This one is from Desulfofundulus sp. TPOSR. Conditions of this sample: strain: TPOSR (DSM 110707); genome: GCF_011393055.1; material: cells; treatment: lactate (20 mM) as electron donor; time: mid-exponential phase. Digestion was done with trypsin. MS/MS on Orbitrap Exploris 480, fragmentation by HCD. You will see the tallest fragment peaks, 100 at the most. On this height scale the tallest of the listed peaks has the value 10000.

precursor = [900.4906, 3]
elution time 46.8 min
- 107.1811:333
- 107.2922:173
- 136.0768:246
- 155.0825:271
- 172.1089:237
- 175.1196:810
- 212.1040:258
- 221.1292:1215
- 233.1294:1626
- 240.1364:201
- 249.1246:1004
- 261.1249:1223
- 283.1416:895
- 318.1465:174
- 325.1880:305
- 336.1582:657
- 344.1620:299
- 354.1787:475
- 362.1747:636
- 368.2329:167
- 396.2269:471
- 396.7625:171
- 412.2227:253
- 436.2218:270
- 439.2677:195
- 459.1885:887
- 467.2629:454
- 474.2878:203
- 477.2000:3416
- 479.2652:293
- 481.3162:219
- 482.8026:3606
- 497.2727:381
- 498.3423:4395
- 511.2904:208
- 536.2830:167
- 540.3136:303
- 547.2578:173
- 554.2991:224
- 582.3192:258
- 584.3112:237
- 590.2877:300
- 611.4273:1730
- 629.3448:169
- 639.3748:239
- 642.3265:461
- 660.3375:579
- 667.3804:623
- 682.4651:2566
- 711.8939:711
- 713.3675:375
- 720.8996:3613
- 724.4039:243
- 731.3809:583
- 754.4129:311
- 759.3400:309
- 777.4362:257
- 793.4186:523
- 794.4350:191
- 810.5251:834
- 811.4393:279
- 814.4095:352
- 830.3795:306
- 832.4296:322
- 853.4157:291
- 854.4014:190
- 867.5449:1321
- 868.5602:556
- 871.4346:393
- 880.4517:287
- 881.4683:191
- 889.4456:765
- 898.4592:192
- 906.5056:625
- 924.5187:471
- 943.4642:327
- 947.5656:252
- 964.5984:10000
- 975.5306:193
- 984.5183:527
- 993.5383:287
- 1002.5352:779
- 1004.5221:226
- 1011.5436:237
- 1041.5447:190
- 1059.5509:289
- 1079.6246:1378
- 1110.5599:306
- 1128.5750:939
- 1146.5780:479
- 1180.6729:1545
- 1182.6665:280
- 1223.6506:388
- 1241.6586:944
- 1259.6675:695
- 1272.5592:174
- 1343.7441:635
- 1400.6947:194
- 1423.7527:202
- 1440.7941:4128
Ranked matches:
* TFSPGGLATGIGSLPYTDPGQALPLIR - 0.99
PTMs: none
Monoisotopic mass: 2698.4330 Da
Precursor error: +6.3 ppm
Intensity explained: 82%
Protein match: Methionine synthase II (Cobalamin-independent) (SAMN02745219_00626, A0A1M6CC59)
Labelled peaks: y9 = 964.5984; y4 = 498.3423; y13 = 1440.7941; y13^2 = 720.8996; y9^2 = 482.8026; internal PYTD = 477.2000; y6 = 682.4651; y5 = 611.4273; internal PY-CO = 233.1294; y11 = 1180.6729; y10 = 1079.6246; y8 = 867.5449; internal PY = 261.1249; a2 = 221.1292; b2 = 249.1246; b14-H2O = 1241.6586; b13-H2O = 1128.5750; internal PGQ = 283.1416; y7 = 810.5251; y1 = 175.1196; b11 = 1002.5352; b10 = 889.4456; y13-H2O^2 = 711.8939; b14 = 1259.6675; b3 = 336.1582; internal PYT = 362.1747; y12 = 1343.7441; b8 = 731.3809; b7 = 660.3375; b11-H2O = 984.5183; b13 = 1146.5780; internal PGQA = 354.1787; internal PGGLA = 396.2269; b7-H2O = 642.3265; internal PGQAL = 467.2629; b10-H2O = 871.4346; internal PGGLAT = 497.2727; b8-H2O = 713.3675; b9-H2O = 814.4095; b9 = 832.4296; internal PGGL = 325.1880; y10^2 = 540.3136; internal PYT-H2O = 344.1620; b12 = 1059.5509; internal PG = 155.0825; internal PGG = 212.1040; y14^2 = 777.4362; y9-NH3 = 947.5656; Y immonium = 136.0768; y4-NH3 = 481.3162; y9-NH3^2 = 474.2878; y13-NH3 = 1423.7527; b12-H2O = 1041.5447; b3-H2O = 318.1465; b6 = 547.2578